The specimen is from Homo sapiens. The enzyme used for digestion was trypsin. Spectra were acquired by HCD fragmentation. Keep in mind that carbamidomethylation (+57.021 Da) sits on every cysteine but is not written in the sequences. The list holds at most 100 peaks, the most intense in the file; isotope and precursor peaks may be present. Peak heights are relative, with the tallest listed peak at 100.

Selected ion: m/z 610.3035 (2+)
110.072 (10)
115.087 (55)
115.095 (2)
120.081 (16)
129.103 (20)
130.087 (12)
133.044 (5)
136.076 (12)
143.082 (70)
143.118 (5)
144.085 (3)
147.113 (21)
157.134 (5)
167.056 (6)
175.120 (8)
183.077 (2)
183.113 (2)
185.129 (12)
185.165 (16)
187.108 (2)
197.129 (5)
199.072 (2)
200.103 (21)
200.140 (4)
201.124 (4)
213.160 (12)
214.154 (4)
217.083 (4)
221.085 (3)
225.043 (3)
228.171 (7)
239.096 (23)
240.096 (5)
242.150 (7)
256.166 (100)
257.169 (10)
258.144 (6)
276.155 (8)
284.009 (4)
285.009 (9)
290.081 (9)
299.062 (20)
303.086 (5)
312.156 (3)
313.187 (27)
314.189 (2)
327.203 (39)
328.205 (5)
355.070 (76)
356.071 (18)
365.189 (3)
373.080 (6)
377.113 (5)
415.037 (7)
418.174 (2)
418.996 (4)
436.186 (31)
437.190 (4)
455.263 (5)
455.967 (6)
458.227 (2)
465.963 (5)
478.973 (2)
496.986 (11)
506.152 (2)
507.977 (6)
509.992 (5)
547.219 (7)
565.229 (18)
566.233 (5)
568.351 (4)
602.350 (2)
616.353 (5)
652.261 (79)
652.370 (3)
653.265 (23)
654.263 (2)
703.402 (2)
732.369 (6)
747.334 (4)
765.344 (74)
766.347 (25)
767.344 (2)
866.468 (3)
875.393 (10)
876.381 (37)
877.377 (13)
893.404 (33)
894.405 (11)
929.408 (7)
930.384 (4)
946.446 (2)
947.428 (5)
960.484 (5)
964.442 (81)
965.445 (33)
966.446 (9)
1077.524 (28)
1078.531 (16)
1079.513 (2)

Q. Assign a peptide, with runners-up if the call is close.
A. {"(+43.01)-VIAQLSECEK": 0.99}

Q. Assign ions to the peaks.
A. 115.087 a1, 129.103 y1-H2O, 130.087 y1-NH3, 133.044 immonium C(cam), 143.082 b1, 144.085 b1 isotope, 147.113 y1, 157.134 IA-CO internal, 183.113 LS-H2O internal, 185.129 IA internal, 199.072 SE-H2O internal, 200.103 AQ internal, 201.124 LS internal, 214.154 QL-CO internal, 217.083 SE internal, 228.171 a2, 242.150 QL internal, 256.166 b2, 257.169 b2 isotope, 258.144 y2-H2O, 276.155 y2, 290.081 EC internal, 313.187 IAQ internal, 314.189 IAQ internal isotope, 327.203 b3, 328.205 b3 isotope, 377.113 SEC internal, 418.174 y3-H2O, 436.186 y3, 437.190 y3 isotope, 455.263 b4, 458.227 QLSE internal, 506.152 SECE internal, 547.219 y4-H2O, 565.229 y4, 566.233 y4 isotope, 568.351 b5, 652.261 y5, 653.265 y5 isotope, 654.263 y5 2nd isotope, 747.334 y6-H2O, 765.344 y6, 766.347 y6 isotope, 767.344 y6 2nd isotope, 875.393 y7-H2O, 876.381 y7-NH3, 877.377 y7-NH3 isotope, 893.404 y7, 894.405 y7 isotope, 964.442 y8, 965.445 y8 isotope, 966.446 y8 2nd isotope, 1077.524 y9, 1078.531 y9 isotope

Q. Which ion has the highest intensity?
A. Peak at m/z 256.166, assigned b2: the first 2 residues (VI), charge 1+.

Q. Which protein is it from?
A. DNA repair protein RAD50 (RAD50, Q92878), residues 983 to 992.

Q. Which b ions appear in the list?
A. b1, b2, b3, b4 and b5.